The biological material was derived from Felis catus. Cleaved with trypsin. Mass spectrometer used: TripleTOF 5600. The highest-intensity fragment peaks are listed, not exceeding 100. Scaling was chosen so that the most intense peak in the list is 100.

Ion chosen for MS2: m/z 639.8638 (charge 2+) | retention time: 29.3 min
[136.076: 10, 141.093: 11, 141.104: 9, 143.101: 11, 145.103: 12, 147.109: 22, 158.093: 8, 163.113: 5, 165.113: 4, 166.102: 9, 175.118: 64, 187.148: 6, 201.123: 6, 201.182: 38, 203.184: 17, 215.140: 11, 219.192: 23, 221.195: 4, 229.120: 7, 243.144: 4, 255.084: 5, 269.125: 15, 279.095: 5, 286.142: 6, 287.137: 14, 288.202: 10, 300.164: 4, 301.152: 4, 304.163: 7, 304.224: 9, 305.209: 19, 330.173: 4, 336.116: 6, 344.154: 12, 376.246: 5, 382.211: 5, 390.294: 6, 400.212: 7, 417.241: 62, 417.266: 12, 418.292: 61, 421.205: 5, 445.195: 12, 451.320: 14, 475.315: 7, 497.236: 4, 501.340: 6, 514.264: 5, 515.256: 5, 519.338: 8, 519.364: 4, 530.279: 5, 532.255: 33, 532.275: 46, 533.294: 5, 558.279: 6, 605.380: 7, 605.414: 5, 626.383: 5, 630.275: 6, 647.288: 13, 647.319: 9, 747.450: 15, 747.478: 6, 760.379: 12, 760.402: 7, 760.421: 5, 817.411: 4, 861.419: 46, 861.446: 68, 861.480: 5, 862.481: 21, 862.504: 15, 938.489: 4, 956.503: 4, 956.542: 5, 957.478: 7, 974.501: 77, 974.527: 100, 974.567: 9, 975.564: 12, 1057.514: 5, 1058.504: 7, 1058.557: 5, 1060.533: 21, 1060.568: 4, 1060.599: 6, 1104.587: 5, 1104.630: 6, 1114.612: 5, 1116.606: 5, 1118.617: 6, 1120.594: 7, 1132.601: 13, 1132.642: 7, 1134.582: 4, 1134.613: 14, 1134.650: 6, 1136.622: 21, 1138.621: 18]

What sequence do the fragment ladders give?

For the precursor at m/z 639.8638 in charge state 2+, the neutral mass is 1277.713 Da.

y series | from C-terminus | start H2O + H+ (19.018):
y1 175.118: +156.100 = R
y2 304.163: +129.045 = E
y3 417.241: +113.078 = L/I
y4 532.275: +115.034 = D
y5 647.288: +115.013 = D
y6 760.379: +113.091 = L/I
y7 861.419: +101.040 = T
The whole peptide (MH+) lies 417.30 above the last y ion, matching L/I with the terminal +304.21

Series: b; read from: N-terminus; start: a proton (1.007):
b1 418.292: +417.285 = L/I with the terminal +304.21
b2 519.338: +101.046 = T
b4 747.450: +228.112 = a gap (could be D + L/I, or E + V, or M + P, in either order)
b5 862.481: +115.031 = D
b6 975.564: +113.083 = L/I
What remains between the final b ion and the whole peptide (MH+, less water)? 285.15 = a gap (could be E + R, or V + W, in either order)

The matching peptide is [iTRAQ8plex]-LTLDDIER; 1277.713 Da is its calculated mass. Caveat: nothing in these steps tells L from I.

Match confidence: firm, 99%
What each peak is: y1 +R at 175.118; y2 +E at 304.163; y3 +I at 417.241; y4 +D at 532.275; y5 +D at 647.288; y6 +L at 760.379; y7 +T at 861.419; b1 +[iTRAQ8plex]-L at 418.292; b2 +T at 519.338; b4 +LD at 747.450; b5 +D at 862.481; b6 +I at 975.564; b7 +E at 1104.630; y1-NH3 at 158.093; y2-NH3 at 287.137; y3-NH3 at 400.212; y4-H2O at 514.264; y4-NH3 at 515.256; y5-NH3 at 630.275; b2-H2O at 501.340; a1 at 390.294; cleaved tag at 305.209